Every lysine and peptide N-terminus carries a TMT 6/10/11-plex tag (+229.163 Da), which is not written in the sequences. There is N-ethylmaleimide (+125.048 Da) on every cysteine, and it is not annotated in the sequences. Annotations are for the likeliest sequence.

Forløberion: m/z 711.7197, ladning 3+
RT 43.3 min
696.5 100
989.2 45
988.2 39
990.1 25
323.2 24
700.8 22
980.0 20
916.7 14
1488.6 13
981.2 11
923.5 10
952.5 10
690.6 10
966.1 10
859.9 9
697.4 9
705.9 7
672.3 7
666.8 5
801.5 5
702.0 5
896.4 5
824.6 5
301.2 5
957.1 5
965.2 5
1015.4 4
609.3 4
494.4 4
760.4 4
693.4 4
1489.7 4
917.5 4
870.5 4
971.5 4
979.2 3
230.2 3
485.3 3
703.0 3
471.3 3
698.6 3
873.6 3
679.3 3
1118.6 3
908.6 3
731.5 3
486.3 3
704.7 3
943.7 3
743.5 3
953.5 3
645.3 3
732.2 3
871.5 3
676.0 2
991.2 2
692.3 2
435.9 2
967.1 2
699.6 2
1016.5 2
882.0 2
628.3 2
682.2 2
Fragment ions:
645.3: y3+
323.2: y3++
760.4: y4+
873.6: y5+
494.4: y6++
1118.6: y7+
609.3: y8++
666.8: y9++
731.5: y10++
824.6: y12++
859.9: y13++
301.2: b1+
672.3: b5+
801.5: b6+
1015.4: b8+
1488.6: b12+
923.5: b13++
980.0: b14++
743.5: y4-NH3+
916.7: y14++ or b7+
1016.5: b8+ 13C
1489.7: b12+ 13C
Best candidate: ANAGEES[Formyl]VMNLDKLR (85%)
PTMs: formylation on S7; Chemical formula: C84[13C]8H155N23[15N]2O30S; Error: +3.3 ppm; Backbone bonds with an ion: 13 of 14; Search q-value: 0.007; Protein: Succinate dehydrogenase [ubiquinone] flavoprotein subunit, mitochondrial (Sdha, Q8K2B3); Protein positions: 486-500; Observed mass: 2132.137 Da; Stretches of unproven order: G4-E5

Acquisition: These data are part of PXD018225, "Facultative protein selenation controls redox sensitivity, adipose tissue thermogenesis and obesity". This one is from Mus musculus. Proteins were cut into peptides with trypsin. Tandem mass spectra were obtained on LTQ Orbitrap Velos by means of CID fragmentation. Fragment tolerance: 0.5 m/z.